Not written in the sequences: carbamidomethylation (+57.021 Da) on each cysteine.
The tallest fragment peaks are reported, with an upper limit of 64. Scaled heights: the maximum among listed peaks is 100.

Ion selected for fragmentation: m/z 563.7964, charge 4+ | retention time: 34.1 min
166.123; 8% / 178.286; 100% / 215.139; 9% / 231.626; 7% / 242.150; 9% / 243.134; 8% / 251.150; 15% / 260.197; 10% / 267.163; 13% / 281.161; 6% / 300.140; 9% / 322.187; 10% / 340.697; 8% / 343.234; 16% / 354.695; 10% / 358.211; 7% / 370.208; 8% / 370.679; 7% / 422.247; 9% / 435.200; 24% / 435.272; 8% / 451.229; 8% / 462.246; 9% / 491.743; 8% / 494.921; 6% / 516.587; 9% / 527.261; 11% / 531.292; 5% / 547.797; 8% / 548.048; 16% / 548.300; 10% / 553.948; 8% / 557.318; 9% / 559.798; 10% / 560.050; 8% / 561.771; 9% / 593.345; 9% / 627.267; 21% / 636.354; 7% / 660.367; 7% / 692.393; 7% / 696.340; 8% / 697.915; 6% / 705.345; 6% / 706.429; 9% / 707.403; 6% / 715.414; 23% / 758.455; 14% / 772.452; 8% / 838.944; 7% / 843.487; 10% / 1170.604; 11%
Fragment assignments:
| m/z | ion |
|---|---|
| 260.197 | y2 +LK |
| 593.345 | y4 +WF |
| 706.429 | y5 +I |
| 843.487 | y6 +H |
| 422.247 | y6 2+ |
| 692.393 | y12 2+ |
| 627.267 | b5 |
| 370.679 | b6 2+ +I |
| 435.200 | b7 2+ +E |
| 491.743 | b8 2+ +L |
| 527.261 | b9 2+ +A |
| 705.345 | b13 2+ |
| 553.948 | b15 3+ +HI |
| 548.300 | y9-NH3 2+ |
| 561.771 | b10-H2O 2+ |
| 696.340 | b13-H2O 2+ |
| 547.797 | parent-CH4SO 4+ |
| 322.187 | internal AHI |
| 548.048 | parent-CH4SO 4+ iso1 |
Candidate: ERM[Oxidation]GHIELASPTAHIWFLK (99%)
PTMs: oxidation on M3 | Calculated monoisotopic mass: 2251.1572 Da | Precursor mass error: -0.3 ppm | Share of listed intensity explained: 34% | Protein: DNA-directed RNA polymerase subunit beta' (rpoC, P0A8T8) | Protein positions: 100-118 | Species: Escherichia coli | Order taken from the database: E1-H5, S10-A13, W16-F17, L18-K19

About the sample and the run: This one is from Escherichia coli. Conditions of this sample: run type: fraction series; strain: K12; material: affinity pull-down eluate from cell lysate; genotype: SPA-tagged nusG; treatment: anti-FLAG pull-down, bait NusG; extract: sulfo-SDA crosslinked tryptic peptides, peptide size exclusion fraction; fraction: SEC fraction 07. Proteins were digested with trypsin. Mass spectrometer used: Orbitrap Fusion Lumos.